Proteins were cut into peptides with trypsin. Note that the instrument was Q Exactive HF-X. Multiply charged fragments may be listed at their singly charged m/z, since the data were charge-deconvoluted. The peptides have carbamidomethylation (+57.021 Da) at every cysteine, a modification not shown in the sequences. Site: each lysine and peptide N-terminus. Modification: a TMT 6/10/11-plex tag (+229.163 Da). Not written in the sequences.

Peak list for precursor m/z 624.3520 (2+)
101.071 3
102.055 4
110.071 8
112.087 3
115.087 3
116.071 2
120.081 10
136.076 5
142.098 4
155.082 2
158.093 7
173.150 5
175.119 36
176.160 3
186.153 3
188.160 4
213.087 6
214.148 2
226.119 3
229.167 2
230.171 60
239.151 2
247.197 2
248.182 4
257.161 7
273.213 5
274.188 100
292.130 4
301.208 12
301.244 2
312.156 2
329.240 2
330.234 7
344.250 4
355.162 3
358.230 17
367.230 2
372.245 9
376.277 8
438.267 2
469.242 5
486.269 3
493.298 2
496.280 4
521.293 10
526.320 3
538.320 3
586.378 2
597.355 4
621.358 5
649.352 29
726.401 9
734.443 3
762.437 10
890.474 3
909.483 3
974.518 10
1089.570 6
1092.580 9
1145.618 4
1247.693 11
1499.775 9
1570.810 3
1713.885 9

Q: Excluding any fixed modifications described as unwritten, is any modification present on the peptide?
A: Nope.

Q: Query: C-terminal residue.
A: R (arginine).

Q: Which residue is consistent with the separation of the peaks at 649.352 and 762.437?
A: Measured gap 113.085 versus residue mass 113.084: a match to leucine or isoleucine (L/I).

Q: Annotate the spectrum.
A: y1 at 175.12; y2 at 274.19; y4 at 486.27; y7 at 890.47; b1 at 358.23; b2 at 521.29; b3 at 649.35; b4 at 762.44; b6 at 974.52; y1-17 at 158.09; y2-17 at 257.16; y4-17 at 469.24; a1 at 330.23; a2 at 493.30; a3 at 621.36; a4 at 734.44; precursor at 1247.69; internal PD at 213.09; internal YQ at 292.13; internal PDV at 312.16; imm Q at 101.07; imm R-17 at 112.09; imm Y at 136.08; intact tag at 230.17

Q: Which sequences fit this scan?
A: QYQIPDVR
Est. probability: 0.98
Lower-ranked matches: n/a

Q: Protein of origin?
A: Rho GTPase-activating protein 18 (ARHGAP18, Q8N392), residues 165 to 172.

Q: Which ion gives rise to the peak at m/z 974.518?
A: Assignment for m/z 974.518: b6, i.e. the first 6 residues (QYQIPD), charge 1+.